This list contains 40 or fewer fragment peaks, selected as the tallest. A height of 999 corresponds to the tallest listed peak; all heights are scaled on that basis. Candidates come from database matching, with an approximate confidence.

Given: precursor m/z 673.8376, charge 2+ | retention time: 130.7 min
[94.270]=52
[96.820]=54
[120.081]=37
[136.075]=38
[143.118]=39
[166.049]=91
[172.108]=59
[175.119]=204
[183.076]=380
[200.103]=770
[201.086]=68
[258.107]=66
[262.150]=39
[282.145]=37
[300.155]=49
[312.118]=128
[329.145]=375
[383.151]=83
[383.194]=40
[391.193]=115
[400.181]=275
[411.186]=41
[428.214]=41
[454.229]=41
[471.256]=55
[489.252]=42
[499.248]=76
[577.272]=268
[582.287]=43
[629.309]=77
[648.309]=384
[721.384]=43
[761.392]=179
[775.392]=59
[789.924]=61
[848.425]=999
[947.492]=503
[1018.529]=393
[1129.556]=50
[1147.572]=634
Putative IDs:
#1 AQEAVSLAWTDR (very high, 99%)
Chemical formula: C58H91N17O20
Matched intensity: 90%
Bonds covered: 9 of 11
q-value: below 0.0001
Matched peaks:
ion	m/z
a_2	172.108
y_1	175.119
b_2-NH3	183.076
b_2	200.103
int. EA	201.086
int. QE	258.107
int. EAV-H2O	282.145
int. EAV	300.155
b_3-NH3	312.118
b_3	329.145
b_4-NH3	383.151
y_3	391.193
b_4	400.181
int. QEAV	428.214
a_5	471.256
b_5	499.248
y_4	577.272
y_11-H2O^2	629.309
y_5	648.309
y_6	761.392
y_7	848.425
y_8	947.492
y_9	1018.529
y_10-H2O	1129.556
y_10	1147.572

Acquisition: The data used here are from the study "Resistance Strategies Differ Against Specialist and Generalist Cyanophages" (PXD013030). Proteins extracted in 2% SDC with sonication, reduced, alkylated and digested twice with trypsin, desalted on C18 tips; label-free reverse-phase nanoLC (180 min gradient) on a Q Exactive Plus, positive mode, top-10 HCD. Conditions of this sample: organism: Synechococcus; treatment: cyanophage infection. The protease used was trypsin. Fragmentation method: HCD.